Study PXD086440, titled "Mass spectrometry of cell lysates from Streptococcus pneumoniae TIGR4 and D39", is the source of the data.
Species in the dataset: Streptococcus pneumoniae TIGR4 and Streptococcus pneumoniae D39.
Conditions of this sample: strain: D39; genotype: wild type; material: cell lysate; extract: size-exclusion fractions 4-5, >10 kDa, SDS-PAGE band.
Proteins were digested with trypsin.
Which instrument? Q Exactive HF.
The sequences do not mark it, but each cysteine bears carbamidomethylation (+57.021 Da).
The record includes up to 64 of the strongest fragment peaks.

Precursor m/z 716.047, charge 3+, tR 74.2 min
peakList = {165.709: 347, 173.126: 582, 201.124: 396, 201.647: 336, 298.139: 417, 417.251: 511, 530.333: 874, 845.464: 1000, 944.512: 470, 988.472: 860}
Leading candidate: TKEQVESGEITVDSILAQAK
Match confidence: tentative, 60%
Other contenders: another sequence or form [tentative, 40%]
Fragment matches: 417.251 (y4), 530.333 (y5), 845.464 (y8), 988.472 (b9), 201.124 (y2-NH3)